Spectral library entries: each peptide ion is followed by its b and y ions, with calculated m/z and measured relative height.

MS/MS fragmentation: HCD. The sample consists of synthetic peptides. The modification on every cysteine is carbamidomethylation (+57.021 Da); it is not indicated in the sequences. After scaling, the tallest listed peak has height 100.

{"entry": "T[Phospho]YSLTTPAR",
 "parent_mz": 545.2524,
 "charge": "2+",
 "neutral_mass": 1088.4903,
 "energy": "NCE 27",
 "ms2": [[175.119, 3, "y_1"], [343.209, 11, "y_3"], [345.085, 4, "b_2"], [432.117, 2, "b_3"], [444.257, 14, "y_4"], [545.304, 100, "y_5"], [658.388, 17, "y_6"], [745.420, 18, "y_7"], [908.484, 3, "y_8"]]}

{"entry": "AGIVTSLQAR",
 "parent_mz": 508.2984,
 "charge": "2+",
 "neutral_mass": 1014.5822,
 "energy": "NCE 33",
 "ms2": [[129.066, 2, "b_2"], [175.119, 5, "y_1"], [242.150, 37, "b_3"], [246.156, 3, "y_2"], [341.218, 3, "b_4"], [374.215, 5, "y_3"], [487.299, 9, "y_4"], [574.331, 34, "y_5"], [675.378, 100, "y_6"], [774.447, 59, "y_7"], [887.531, 2, "y_8"], [944.552, 2, "y_9"]]}

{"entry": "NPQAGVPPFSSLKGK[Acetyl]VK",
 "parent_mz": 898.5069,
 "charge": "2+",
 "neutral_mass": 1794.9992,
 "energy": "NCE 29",
 "ms2": [[147.113, 3, "y_1"], [212.103, 3, "b_2"], [340.162, 11, "b_3"], [411.199, 9, "b_4"], [468.220, 13, "b_5"], [473.308, 3, "y_4"], [567.289, 33, "b_6"], [615.366, 19, "y_11 2+"], [841.485, 3, "y_16 2+"], [1132.672, 4, "y_10"], [1229.725, 100, "y_11"], [1328.794, 3, "y_12"], [1385.815, 11, "y_13"], [1456.852, 4, "y_14"]]}

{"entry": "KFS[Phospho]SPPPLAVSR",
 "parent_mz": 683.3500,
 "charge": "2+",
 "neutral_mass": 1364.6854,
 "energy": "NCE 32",
 "ms2": [[175.119, 20, "y_1"], [262.151, 6, "y_2"], [276.171, 33, "b_2"], [418.753, 14, "y_8 2+"], [530.201, 5, "b_4"], [642.393, 9, "y_6"], [739.446, 34, "y_7"], [836.499, 100, "y_8"], [923.531, 54, "y_9"], [1090.529, 10, "y_10"]]}

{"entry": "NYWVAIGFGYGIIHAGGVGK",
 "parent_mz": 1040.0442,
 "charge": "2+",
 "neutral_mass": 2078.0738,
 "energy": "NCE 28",
 "ms2": [[147.113, 5, "y_1"], [204.134, 7, "y_2"], [278.114, 25, "b_2"], [417.246, 6, "y_5"], [464.193, 89, "b_3"], [488.283, 11, "y_6"], [563.261, 43, "b_4"], [625.342, 25, "y_7"], [634.298, 55, "b_5"], [738.426, 13, "y_8"], [747.382, 24, "b_6"], [758.917, 10, "y_16 2+"], [804.404, 6, "b_7"], [808.451, 12, "y_17 2+"], [901.491, 20, "y_18 2+"], [908.531, 19, "y_10"], [951.472, 6, "b_8"], [1008.494, 19, "b_9"], [1071.595, 13, "y_11"], [1128.616, 47, "y_12"], [1275.684, 25, "y_13"], [1332.706, 100, "y_14"], [1445.790, 30, "y_15"], [1516.827, 45, "y_16"], [1615.896, 14, "y_17"]]}

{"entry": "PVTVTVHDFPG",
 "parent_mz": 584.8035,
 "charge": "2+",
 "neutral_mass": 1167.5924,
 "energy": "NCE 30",
 "ms2": [[173.092, 100, "y_2"], [197.128, 62, "b_2"], [298.176, 22, "b_3"], [320.160, 11, "y_3"], [367.713, 3, "b_7 2+"], [397.245, 4, "b_4"], [425.227, 56, "b_8 2+"], [435.187, 2, "y_4"], [498.292, 4, "b_5"], [498.761, 11, "b_9 2+"], [547.287, 4, "b_10 2+"], [572.246, 16, "y_5"], [671.315, 5, "y_6"], [734.420, 3, "b_7"], [772.362, 16, "y_7"], [849.446, 20, "b_8"], [871.431, 9, "y_8"], [972.479, 42, "y_9"], [996.515, 23, "b_9"], [1071.547, 7, "y_10"]]}

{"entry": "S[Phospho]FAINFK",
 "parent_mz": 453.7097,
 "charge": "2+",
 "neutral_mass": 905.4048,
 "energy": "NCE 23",
 "ms2": [[147.113, 3, "y_1"], [294.181, 5, "y_2"], [296.676, 3, "y_5 2+"], [315.074, 5, "b_2"], [370.211, 4, "y_6 2+"], [386.111, 9, "b_3"], [408.224, 17, "y_3"], [521.308, 58, "y_4"], [592.345, 100, "y_5"], [739.414, 25, "y_6"]]}

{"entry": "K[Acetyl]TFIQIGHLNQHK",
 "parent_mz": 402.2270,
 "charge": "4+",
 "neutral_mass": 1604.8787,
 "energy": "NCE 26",
 "ms2": [[147.113, 24, "y_1"], [272.160, 45, "b_2"], [284.172, 12, "y_2"], [316.179, 2, "y_8 3+"], [388.712, 39, "y_6 2+"], [417.222, 79, "y_7 2+"], [419.229, 99, "b_3"], [473.764, 100, "y_8 2+"], [526.273, 20, "y_4"], [532.313, 37, "b_4"], [537.794, 13, "y_9 2+"], [594.336, 3, "y_10 2+"], [639.357, 35, "y_5"], [660.372, 4, "b_5"], [833.438, 13, "y_7"]]}

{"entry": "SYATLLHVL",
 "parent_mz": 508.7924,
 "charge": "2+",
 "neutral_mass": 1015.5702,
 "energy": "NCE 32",
 "ms2": [[132.102, 8, "y_1"], [231.170, 7, "y_2"], [251.103, 100, "b_2"], [322.140, 16, "b_3"], [368.229, 83, "y_3"], [423.187, 4, "b_4"], [465.276, 25, "y_8 2+"], [481.313, 26, "y_4"], [594.397, 17, "y_5"], [695.445, 37, "y_6"], [766.482, 73, "y_7"], [786.414, 2, "b_7"], [929.545, 2, "y_8"]]}